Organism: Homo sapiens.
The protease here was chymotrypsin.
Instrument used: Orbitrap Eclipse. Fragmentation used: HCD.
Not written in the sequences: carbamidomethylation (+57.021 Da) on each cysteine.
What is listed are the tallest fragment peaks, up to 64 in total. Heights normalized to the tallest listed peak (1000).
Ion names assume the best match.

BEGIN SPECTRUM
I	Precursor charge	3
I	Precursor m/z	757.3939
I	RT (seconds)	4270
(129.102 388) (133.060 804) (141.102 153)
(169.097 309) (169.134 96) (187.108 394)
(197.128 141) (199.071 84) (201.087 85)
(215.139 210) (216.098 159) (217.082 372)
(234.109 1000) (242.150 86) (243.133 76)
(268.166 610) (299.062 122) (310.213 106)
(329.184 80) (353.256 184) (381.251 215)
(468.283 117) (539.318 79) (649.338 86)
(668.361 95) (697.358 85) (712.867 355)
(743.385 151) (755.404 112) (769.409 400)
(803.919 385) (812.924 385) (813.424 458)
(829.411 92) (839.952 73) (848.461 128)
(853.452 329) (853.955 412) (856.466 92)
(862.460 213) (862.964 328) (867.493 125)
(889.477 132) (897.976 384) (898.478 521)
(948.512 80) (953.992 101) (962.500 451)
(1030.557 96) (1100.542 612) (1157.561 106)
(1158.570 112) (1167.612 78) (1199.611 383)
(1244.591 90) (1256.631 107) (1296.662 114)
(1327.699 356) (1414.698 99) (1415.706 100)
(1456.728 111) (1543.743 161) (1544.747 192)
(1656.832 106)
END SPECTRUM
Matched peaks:
y1	133.060
y2	234.109
b2	169.097
b3	268.166
b4	381.251
b5	468.283
b6	539.318
b7	668.361
b9	867.493
b10	1030.557
b11	1167.612
b12	1296.662
b13(2+)	712.867
b14(2+)	769.409
b15(2+)	812.924
b16(2+)	862.460
b17(2+)	897.976
b18(2+)	962.500
y2-18	216.098
y2-17	217.082
y3-18	329.184
y13-18	1456.728
b15-18(2+)	803.919
b16-18(2+)	853.452
b16-17(2+)	853.955
b18-17(2+)	953.992
a2	141.102
a4	353.256
int PV-28	169.134
int SV	187.108
int PV	197.128
int AE	201.087
int IT	215.139
int QL	242.150
int EI	243.133
int PVI	310.213
b15(2+) isotope	813.424
b16(2+) isotope	862.964
b17(2+) isotope	898.478
Candidate: APVISAEKAYHEQLSVAEITN (0.99)
Chemical formula: C100H160N26O34
Monoisotopic mass: 2269.1590 Da
Bonds covered: 18 of 20
Measured neutral mass: 2269.160 Da
Peptide ends: one end was not made by the enzyme
Order taken from the database: A1-P2, K8-A9